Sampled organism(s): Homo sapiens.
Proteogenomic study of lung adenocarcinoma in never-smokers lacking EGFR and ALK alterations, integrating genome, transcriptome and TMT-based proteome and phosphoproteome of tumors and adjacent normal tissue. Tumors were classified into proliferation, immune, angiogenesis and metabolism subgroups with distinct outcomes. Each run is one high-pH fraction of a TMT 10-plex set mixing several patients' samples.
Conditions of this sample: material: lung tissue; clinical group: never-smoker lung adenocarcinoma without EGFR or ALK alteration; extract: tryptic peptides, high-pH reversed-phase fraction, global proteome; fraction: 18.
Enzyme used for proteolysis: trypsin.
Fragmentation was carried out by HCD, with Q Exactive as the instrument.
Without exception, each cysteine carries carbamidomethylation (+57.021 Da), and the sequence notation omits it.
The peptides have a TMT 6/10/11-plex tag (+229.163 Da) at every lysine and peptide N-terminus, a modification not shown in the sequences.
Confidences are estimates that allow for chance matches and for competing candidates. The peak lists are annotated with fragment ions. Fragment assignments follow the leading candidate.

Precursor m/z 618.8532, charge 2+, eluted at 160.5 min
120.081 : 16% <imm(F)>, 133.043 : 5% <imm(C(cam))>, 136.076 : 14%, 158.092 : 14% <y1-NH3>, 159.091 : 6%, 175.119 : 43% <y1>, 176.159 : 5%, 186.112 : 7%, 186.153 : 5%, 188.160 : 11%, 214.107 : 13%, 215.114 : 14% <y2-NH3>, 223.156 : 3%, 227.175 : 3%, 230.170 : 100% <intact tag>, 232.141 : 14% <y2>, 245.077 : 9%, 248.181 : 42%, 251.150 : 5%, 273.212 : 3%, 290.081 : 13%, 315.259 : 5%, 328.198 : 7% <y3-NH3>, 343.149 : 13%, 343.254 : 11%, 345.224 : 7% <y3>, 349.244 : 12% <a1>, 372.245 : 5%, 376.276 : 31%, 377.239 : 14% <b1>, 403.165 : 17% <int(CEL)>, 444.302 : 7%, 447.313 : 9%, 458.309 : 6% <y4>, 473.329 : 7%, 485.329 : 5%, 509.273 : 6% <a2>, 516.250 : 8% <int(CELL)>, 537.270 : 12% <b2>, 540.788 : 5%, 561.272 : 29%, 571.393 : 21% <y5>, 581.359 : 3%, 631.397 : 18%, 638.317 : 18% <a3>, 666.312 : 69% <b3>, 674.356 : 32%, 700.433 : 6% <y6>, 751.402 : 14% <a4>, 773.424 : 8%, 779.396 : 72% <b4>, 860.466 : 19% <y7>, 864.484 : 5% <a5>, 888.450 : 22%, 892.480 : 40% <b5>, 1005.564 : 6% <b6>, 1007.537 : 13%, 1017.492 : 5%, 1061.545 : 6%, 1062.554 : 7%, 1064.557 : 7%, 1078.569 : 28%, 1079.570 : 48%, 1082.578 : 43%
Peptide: FCELLIGR
Confidence in the match: confident, 99%
Chemical formula: C53[13C]4H94N13[15N]O14S | Monoisotopic mass: 1235.6899 Da | Mass error: +1.6 ppm | Share of listed intensity explained: 53% | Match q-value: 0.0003 | From protein: Ankyrin repeat domain-containing protein 17 (ANKRD17, O75179) | Taxon: Homo sapiens